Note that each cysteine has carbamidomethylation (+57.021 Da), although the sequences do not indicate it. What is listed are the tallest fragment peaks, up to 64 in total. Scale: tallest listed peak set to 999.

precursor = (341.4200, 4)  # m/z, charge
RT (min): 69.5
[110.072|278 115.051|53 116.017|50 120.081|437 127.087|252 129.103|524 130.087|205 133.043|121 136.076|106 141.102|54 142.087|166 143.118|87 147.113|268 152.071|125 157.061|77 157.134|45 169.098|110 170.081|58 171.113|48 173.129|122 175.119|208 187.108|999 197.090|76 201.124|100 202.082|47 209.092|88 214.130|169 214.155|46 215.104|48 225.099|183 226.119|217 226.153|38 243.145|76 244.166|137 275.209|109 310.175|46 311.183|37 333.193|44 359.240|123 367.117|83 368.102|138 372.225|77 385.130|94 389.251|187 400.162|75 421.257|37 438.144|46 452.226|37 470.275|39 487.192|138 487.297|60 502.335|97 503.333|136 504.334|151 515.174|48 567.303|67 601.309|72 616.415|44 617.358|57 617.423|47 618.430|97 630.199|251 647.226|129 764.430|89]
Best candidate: DVCSHFDLNKK
Probability: 0.90
Modifications: only the fixed ones | Error: +8.1 ppm | Source protein: Nucleolar pre-ribosomal-associated protein 1 (URB1, O60287) | Location: 167-177 | Organism: Homo sapiens | Neutral mass: 1361.651 Da | Order taken from the database: D1-V2, C3-H5
Assignments: {"imm(H)": 110.07, "imm(F)": 120.08, "y1-18": 129.10, "y1-17": 130.09, "imm(C(cam))": 133.04, "y1": 147.11, "a2": 187.11, "b2-18": 197.09, "b2": 215.10, "y2": 275.21, "CSH-18 internal": 367.12, "y3-17": 372.23, "CSH internal": 385.13, "y3": 389.25, "HFD internal": 400.16, "SHFD internal": 487.19, "y4": 502.34, "y5": 617.36, "y6": 764.43}

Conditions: The sample comes from Homo sapiens. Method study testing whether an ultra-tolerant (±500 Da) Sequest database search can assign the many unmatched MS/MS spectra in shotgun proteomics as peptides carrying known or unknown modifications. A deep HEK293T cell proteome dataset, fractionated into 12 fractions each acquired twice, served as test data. Sample conditions: strain: HEK293T; material: cells; method: Q Exactive, data-dependent MS/MS. Protease: trypsin. Fragmentation was done with HCD.